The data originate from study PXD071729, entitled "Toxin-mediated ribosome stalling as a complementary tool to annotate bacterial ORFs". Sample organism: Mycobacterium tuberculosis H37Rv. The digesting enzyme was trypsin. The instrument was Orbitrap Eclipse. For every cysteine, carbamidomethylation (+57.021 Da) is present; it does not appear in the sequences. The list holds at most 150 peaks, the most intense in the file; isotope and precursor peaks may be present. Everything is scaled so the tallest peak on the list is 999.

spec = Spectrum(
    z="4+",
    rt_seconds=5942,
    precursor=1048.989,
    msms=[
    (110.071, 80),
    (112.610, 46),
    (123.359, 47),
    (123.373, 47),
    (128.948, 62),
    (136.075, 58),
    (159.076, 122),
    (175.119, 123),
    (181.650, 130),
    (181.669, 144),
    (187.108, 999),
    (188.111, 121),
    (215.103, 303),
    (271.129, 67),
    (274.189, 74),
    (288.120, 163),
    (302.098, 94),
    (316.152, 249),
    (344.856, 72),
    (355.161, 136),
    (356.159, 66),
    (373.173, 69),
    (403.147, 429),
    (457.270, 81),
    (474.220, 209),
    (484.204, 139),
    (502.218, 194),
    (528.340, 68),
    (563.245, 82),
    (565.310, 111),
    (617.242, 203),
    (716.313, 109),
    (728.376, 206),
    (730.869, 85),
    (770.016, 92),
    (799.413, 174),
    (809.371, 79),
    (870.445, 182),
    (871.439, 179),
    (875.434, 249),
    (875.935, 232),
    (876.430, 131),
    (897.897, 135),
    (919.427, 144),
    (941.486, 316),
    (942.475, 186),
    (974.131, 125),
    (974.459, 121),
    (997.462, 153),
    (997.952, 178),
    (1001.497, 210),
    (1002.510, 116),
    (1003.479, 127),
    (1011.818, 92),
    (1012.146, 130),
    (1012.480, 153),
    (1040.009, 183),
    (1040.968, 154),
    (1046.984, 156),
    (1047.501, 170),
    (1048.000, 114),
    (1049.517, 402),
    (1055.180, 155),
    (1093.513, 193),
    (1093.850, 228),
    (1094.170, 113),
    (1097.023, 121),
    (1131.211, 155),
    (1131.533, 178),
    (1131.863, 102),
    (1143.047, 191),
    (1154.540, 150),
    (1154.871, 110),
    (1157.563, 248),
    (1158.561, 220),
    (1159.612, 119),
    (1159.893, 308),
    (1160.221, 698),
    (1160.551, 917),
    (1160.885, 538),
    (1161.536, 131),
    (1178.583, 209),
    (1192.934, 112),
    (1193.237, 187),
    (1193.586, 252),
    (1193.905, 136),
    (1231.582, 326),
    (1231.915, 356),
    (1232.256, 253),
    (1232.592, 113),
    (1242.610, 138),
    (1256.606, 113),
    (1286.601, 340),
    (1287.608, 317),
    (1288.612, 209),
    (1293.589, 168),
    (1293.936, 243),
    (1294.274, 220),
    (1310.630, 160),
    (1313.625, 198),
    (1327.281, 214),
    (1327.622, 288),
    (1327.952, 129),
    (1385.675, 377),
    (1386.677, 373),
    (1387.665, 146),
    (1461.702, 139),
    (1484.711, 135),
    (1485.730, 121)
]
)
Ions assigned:
187.108	a2
1160.551	y32 3+ iso2
1160.221	y32 3+ iso1
1160.885	y32 3+ iso3
403.147	int TGED
1385.675	y12
1386.677	y12 iso1
1286.601	y11
1287.608	y11 iso1
941.486	y8
1159.893	y32 3+
215.103	b2
316.152	b3
875.434	y15 2+
1157.563	y10
875.935	y15 2+ iso1
1158.561	y10 iso1
474.220	a5
1288.612	y11 iso2
728.376	y5
617.242	b6
502.218	b5
870.445	y7
799.413	y6
288.120	int TGE
1310.630	y23 2+
1012.480	y28 3+ iso2
484.204	b5-H2O
355.161	b4-H2O
876.430	y15 2+ iso2
1012.146	y28 3+ iso1
974.131	y27 3+
175.119	y1
159.076	int TG
188.111	a2 iso1
974.459	y27 3+ iso1
565.310	y4
716.313	b7
302.098	int GED
1011.818	y28 3+
110.071	imm. H
274.189	y2
373.173	b4
136.075	imm. Y
Best hit: DVTGEDVSLDELGGADHQASYGNIHQVVESEAAAYQYVR - 99%
Modifications: none; Elemental formula: C179H270N50O67; Monoisotopic mass: 4191.9257 Da; Explained intensity: 52%; Cleavages seen: 20 of 38; Protein match: Biotin-dependent long chain acyl-coenzyme A carboxylase beta4 subunit (accD4, O53578); Taxon: Mycobacterium tuberculosis; Stretches of unproven order: D1-V2, S8-E11, G13-D16, H17-I24, H25-V27, S30-E31, Q36-Y37